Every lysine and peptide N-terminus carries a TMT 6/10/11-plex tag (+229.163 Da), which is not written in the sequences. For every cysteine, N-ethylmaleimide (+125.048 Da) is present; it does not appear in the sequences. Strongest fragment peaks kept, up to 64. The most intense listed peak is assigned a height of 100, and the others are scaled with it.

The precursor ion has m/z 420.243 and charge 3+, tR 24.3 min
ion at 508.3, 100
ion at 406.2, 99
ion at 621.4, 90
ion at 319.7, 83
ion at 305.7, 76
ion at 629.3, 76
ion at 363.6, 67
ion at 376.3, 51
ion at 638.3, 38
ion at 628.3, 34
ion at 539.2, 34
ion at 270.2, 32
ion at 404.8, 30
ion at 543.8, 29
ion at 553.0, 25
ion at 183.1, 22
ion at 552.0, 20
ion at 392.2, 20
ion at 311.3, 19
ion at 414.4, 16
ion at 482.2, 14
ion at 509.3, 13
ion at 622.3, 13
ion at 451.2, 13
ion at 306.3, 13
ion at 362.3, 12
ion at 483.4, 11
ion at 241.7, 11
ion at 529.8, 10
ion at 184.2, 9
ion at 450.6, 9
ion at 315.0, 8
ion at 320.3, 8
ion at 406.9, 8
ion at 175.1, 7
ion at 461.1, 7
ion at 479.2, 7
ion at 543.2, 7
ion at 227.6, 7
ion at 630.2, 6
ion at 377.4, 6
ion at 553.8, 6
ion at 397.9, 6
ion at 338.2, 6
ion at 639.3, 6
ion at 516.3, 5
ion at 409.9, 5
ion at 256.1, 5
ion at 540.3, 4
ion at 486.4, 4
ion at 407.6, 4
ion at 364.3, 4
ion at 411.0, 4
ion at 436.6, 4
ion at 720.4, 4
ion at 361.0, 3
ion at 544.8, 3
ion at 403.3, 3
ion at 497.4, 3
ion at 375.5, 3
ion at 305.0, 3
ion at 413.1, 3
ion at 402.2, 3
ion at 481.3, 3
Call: YDLVVHQR
ID confidence: 85%
Could also be: another sequence or form - 15%
Elemental formula: C54[13C]4H92N15[15N]O15 | Theoretical neutral mass: 1257.7033 Da | Share of listed intensity explained: 39% | Backbone bonds with an ion: 4 of 7 | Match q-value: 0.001 | Species: Mus musculus | Residues whose order the peaks leave open: Y1-D2, V5-Q7
Peak annotations: 175.1 [y1] | 539.2 [y4] | 270.2 [y4^2] | 638.3 [y5] | 319.7 [y5^2] | 376.3 [y6^2] | 508.3 [b2] | 621.4 [b3] | 720.4 [b4] | 414.4 [precursor-H2O^3] | 509.3 [b2+i] | 540.3 [y4+i] | 622.3 [b3+i] | 639.3 [y5+i]

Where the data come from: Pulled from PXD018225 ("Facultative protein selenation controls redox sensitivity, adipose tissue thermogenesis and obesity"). Taxonomy: Mus musculus. The enzyme used for digestion was trypsin. The peptide ions were fragmented by CID; the mass spectrometer was LTQ Orbitrap Velos. Fragment masses are of low resolution, good to about 0.5 m/z.